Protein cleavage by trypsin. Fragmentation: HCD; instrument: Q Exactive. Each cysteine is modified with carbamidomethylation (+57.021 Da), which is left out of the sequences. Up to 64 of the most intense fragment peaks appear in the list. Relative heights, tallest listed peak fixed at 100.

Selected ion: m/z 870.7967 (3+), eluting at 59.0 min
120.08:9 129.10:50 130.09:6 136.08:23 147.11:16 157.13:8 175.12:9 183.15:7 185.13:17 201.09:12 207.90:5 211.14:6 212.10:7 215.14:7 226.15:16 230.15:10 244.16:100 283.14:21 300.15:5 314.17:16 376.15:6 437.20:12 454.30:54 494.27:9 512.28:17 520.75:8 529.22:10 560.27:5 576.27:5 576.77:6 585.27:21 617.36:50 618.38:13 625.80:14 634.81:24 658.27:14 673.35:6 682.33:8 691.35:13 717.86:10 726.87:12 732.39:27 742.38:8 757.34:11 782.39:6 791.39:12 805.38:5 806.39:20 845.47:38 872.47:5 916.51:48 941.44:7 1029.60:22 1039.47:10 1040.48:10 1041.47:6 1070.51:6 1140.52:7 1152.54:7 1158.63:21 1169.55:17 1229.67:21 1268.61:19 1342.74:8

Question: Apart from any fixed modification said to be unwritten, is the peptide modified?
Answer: Modifications to report: none.

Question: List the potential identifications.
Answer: KTPGGAPSTNEEVLAELALDYPLPK, probability 99%

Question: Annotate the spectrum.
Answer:
- y1-H2O, 129.10
- y1-NH3, 130.09
- immonium Y, 136.08
- y1, 147.11
- int. LA-CO, 157.13
- int. PL-CO, 183.15
- int. LA, 185.13
- int. AE, 201.09
- int. PL, 211.14
- int. PGG, 212.10
- y2-H2O, 226.15
- b2, 230.15
- y2, 244.16
- int. PGGA, 283.14
- int. ALD, 300.15
- int. LAE, 314.17
- int. DYP, 376.15
- y4, 454.30
- b6-H2O, 494.27
- b6, 512.28
- b11++, 520.75
- int. PSTNE, 529.22
- b12-H2O++, 576.27
- b12-NH3++, 576.77
- b12++, 585.27
- y5, 617.36
- b13-H2O++, 625.80
- b13++, 634.81
- int. PSTNEE, 658.27
- b14++, 691.35
- b15-H2O++, 717.86
- b15++, 726.87
- y6, 732.39
- b16-H2O++, 782.39
- b16++, 791.39
- y7, 845.47
- y8, 916.51
- y9, 1029.60
- y10, 1158.63
- b12, 1169.55
- y11, 1229.67
- b13, 1268.61

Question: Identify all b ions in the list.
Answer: b2, b6, b11, b12, b13, b14, b15 and b16.